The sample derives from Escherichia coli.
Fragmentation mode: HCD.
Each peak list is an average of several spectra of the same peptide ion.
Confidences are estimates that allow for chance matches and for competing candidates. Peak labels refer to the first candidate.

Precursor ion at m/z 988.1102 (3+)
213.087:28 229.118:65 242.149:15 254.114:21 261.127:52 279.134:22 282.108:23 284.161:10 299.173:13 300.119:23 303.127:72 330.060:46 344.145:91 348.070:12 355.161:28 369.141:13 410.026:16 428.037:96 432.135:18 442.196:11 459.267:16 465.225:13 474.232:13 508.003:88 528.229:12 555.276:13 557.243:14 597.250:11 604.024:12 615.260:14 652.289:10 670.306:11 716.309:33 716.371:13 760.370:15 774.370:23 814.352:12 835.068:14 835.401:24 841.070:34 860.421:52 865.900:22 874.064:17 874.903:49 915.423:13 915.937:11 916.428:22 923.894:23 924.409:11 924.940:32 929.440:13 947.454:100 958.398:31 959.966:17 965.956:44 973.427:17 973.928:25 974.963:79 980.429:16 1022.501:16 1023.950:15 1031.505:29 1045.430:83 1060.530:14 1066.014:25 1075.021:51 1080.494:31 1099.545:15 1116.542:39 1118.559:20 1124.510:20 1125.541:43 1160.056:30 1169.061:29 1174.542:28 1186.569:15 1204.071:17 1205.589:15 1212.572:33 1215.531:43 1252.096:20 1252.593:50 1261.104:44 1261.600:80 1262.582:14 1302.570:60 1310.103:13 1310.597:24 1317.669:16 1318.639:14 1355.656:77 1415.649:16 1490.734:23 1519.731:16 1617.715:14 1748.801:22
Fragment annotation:
947.454 → y10-H3PO4
344.145 → b3
1045.430 → y10
1261.600 → y26-H3PO4(2+) isotope
974.963 → y20-H3PO4(2+)
303.127 → int SGSA
229.118 → b2
1302.570 → y13
860.421 → y9-H3PO4
1075.021 → y22-H3PO4(2+)
874.903 → y18-H3PO4(2+)
1261.104 → y26-H3PO4(2+)
1125.541 → y23-H3PO4(2+)
1215.531 → y12
1116.542 → b11
716.309 → b7
1212.572 → b12-H2O
958.398 → y9
1080.494 → y21(2+)
1031.505 → y21-H3PO4(2+)
1169.061 → y24-H3PO4(2+)
213.087 → int DP
1174.542 → y23(2+)
973.928 → y19(2+) isotope
1310.597 → y26(2+) isotope
923.894 → y18(2+)
300.119 → int DPS
282.108 → int DPS-H2O
1748.801 → y18-H3PO4
916.428 → b9
432.135 → int NDSD
973.427 → y19(2+)
459.267 → y4-H3PO4
1519.731 → y16-H3PO4
1317.669 → y14-H3PO4
1415.649 → y14
1023.950 → y20(2+)
760.370 → y16-H3PO4(2+)
1060.530 → y11-H3PO4
1617.715 → y16
557.243 → y4
615.260 → b6
474.232 → y10-H3PO4(2+)
716.371 → y7-H3PO4
1310.103 → y26(2+)
814.352 → y7
528.229 → b5
924.409 → y18(2+) isotope
597.250 → b6-H2O
Proposed peptide: LDDPSSTSLTVNDSDISGISGSAADRSS[+79.9663]K [65%] / LDDPSSTSLTVNDSDISGISGSAADRS[+79.9663]SK [30%]